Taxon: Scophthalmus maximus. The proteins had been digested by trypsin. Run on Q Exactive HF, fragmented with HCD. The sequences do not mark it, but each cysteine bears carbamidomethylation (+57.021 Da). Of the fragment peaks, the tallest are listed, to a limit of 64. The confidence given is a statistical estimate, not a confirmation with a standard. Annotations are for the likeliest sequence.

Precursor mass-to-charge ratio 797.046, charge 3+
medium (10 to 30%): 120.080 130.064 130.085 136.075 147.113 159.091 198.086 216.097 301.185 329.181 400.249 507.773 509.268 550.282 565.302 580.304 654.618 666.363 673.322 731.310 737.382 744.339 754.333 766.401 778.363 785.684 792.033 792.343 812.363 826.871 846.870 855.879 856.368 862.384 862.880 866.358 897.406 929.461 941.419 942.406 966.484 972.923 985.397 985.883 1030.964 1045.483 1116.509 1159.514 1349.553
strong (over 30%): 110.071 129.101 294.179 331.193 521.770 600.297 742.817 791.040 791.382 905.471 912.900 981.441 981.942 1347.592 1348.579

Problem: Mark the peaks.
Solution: y1 +K at 147.113 | y2 +F at 294.179 | y4 +SQ at 509.268 | y5 +A at 580.304 | y7 +SV at 766.401 | y8 +Y at 929.461 | y10 +DD at 1159.514 | y12 +GM at 1347.592 | y13++ +H at 742.817 | y15++ +PA at 826.871 | y16++ +A at 862.384 | y17++ +T at 912.900 | y18++ +H at 981.441 | y19++ +V at 1030.964 | b3 +GTG at 216.097 | b4 +L at 329.181 | b6 +VH at 565.302 | b7 +T at 666.363 | b8 +A at 737.382 | b10 +PA at 905.471 | b11++ +H at 521.770 | b12++ +G at 550.282 | b14++ +MD at 673.322 | b16++ +DY at 812.363 | b17++ +S at 855.879 | y1-H2O at 129.101 | y1-NH3 at 130.085 | y6-H2O++ at 331.193 | y18-NH3++ at 972.923 | b3-H2O at 198.086 | b17-H2O++ at 846.870 | a4 at 301.185 | prec-H2O+++ at 791.040 | prec-NH3+++ at 791.382 | H immonium at 110.071 | F immonium at 120.080 | Y immonium at 136.075 | y16++ M+1 at 862.880 | y18++ M+1 at 981.942

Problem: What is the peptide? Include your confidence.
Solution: GTGLVHTAPAHGMDDYSVASQFK
Probability correct: 0.99
Alternatives: none

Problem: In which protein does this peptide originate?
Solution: Glutamyl-tRNA(Gln) amidotransferase subunit A, mitochondrial (QRSL1, A0A6A4TE02), residues 698 to 720; it is shared, with other genes numbering 2.